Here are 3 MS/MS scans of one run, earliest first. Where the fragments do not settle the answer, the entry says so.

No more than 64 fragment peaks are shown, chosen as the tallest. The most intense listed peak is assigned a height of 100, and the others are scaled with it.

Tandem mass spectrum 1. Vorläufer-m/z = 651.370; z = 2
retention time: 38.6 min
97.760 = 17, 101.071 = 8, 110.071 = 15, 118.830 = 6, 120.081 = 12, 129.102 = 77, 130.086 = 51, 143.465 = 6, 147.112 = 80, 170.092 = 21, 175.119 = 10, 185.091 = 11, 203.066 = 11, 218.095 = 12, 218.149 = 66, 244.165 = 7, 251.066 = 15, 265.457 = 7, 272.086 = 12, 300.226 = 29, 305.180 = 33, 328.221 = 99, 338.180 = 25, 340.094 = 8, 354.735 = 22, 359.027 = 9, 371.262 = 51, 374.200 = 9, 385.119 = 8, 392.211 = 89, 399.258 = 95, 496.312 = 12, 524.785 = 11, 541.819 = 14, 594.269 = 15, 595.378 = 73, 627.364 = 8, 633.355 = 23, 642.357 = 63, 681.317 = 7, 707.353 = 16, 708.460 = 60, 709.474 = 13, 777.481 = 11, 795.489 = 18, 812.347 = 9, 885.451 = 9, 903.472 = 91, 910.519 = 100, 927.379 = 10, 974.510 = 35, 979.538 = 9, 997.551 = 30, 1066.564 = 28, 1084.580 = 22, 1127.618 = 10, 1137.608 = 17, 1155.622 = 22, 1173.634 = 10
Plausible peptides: unassigned

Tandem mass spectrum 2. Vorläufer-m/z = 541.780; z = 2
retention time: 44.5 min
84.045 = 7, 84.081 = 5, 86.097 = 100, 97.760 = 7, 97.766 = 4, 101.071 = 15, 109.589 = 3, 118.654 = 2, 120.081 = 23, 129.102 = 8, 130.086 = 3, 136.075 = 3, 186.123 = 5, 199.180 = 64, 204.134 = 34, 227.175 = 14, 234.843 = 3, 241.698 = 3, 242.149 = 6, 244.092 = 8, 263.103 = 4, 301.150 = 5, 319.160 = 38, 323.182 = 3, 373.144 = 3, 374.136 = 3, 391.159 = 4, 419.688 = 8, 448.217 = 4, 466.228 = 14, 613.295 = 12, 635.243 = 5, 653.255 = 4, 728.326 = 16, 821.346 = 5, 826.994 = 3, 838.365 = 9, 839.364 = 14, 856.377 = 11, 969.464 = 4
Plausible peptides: unassigned

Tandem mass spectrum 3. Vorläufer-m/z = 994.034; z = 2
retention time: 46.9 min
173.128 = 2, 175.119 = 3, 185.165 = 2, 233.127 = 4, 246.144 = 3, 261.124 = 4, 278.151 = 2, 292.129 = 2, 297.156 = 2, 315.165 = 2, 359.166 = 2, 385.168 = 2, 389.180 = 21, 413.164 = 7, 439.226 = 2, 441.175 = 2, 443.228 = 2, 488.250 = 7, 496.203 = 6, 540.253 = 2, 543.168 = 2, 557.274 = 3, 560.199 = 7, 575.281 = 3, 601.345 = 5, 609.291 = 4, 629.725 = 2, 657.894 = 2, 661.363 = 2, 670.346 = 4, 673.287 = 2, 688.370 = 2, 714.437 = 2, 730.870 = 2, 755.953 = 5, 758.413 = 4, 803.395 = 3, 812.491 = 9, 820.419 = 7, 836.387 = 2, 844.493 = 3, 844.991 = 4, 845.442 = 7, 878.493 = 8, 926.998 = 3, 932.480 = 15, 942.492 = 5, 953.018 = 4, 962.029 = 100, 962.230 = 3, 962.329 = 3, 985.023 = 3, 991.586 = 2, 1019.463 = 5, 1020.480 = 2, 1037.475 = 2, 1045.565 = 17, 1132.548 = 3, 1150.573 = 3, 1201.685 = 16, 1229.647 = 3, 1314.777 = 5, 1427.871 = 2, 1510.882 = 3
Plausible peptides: no reliable match

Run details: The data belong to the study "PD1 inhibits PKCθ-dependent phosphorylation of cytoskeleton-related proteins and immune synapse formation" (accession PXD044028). Material from Homo sapiens was analysed. The study asks which intracellular pathways PD1 engagement targets in primary human T cells, using phosphoproteomics and PKCθ co-immunoprecipitation. These runs are PKCθ immunoprecipitates from CD4 T cells triggered with TCR-stimulatory beads carrying PDL1 (PD1 triggering) or a control protein (TACI). Sample details: material: primary CD4 T cells; extract: anti-PKCθ immunoprecipitation. Digestion enzyme: trypsin.